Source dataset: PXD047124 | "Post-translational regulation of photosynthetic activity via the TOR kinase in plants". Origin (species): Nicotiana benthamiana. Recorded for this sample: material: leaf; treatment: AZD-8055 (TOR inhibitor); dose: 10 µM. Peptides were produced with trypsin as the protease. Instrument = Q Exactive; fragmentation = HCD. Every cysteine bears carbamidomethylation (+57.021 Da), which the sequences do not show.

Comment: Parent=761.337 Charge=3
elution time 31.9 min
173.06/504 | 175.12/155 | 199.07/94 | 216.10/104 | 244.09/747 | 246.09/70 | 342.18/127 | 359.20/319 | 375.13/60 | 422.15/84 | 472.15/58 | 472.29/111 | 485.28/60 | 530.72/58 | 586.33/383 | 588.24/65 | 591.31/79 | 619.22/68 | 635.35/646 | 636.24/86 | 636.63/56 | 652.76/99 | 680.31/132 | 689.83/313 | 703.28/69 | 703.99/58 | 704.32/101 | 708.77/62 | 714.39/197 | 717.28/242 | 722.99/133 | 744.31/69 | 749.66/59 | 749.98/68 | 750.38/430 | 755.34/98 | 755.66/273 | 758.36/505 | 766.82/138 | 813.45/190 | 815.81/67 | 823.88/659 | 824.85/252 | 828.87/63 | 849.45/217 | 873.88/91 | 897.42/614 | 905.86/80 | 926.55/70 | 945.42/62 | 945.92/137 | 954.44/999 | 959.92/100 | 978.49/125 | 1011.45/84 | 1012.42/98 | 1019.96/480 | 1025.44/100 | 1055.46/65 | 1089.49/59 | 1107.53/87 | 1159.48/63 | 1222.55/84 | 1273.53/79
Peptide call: DGAMNFMHRDEEVDYLPSR - 99%
PTMs: none | Elemental formula: C96H144N28O33S2 | Calculated mass: 2280.9892 Da | Bond coverage: 17 of 18 | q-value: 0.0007 | Observed mass: 2280.989 Da | Residues whose order the peaks leave open: P17-S18
Interpreted peaks: y15 2+ = 954.44 | b3 = 244.09 | y13 2+ = 823.88 | y5 = 635.35 | y14 2+ = 897.42 | y12 2+ = 758.36 | b2 = 173.06 | y16 2+ = 1019.96 | y6 = 750.38 | y3 = 359.20 | y11 2+ = 689.83 | precursor-NH3 3+ = 755.66 | b12 2+ = 717.28 | y7 = 849.45 | y1 = 175.12 | b13 2+ = 766.82 | y15-NH3 2+ = 945.92 | y18 3+ = 722.99 | y16 3+ = 680.31 | y3-NH3 = 342.18 | y8 = 978.49 | y4 = 472.29 | a3 = 216.10 | y17 3+ isotope = 704.32 | b11 2+ = 652.76 | precursor-H2O 3+ = 755.34 | y9 = 1107.53 | b6 = 636.24 | y16-NH3 2+ = 1011.45 | y10 = 1222.55 | b15 2+ = 905.86 | internal MN = 246.09 | b6-NH3 = 619.22 | b14-NH3 2+ = 815.81 | b10 2+ = 588.24 | b12-NH3 2+ = 708.77 | b4 = 375.13 | b5-NH3 = 472.15 | b9 2+ = 530.72 | y17 3+ = 703.99